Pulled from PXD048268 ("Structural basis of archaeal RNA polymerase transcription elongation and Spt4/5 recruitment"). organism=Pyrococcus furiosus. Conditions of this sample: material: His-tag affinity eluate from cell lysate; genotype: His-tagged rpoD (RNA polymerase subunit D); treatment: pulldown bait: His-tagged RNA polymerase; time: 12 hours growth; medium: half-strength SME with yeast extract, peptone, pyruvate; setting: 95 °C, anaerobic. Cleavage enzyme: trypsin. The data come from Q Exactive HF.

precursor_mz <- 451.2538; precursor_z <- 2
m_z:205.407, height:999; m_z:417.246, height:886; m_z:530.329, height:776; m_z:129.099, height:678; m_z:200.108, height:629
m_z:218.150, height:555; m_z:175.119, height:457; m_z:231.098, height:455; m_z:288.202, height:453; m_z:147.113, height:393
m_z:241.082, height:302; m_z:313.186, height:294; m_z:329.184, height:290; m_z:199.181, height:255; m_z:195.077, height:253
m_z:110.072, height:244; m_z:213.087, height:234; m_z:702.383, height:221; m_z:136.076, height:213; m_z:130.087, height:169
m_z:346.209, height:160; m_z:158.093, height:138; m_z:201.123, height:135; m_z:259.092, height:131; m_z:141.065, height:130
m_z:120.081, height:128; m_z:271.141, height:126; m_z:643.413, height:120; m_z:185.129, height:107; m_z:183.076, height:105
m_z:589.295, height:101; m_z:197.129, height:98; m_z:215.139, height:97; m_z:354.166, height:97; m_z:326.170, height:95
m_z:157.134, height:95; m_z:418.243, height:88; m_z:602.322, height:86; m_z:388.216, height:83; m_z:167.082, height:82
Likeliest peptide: EEIIEIR
Conf.: 0.99
Mods: none
Molecular formula: C39H68N10O14
Monoisotopic mass: 900.4916 Da
Precursor mass error: +1.6 ppm
Share of listed intensity explained: 35%
Neutral mass: 900.493 Da
Identified fragments:
| m/z | ion |
|---|---|
| 175.119 | y(1) |
| 288.202 | y(2) |
| 417.246 | y(3) |
| 530.329 | y(4) |
| 643.413 | y(5) |
| 259.092 | b(2) |
| 158.093 | y(1)-17 |
| 241.082 | b(2)-18 |
| 354.166 | b(3)-18 |
| 231.098 | a(2) |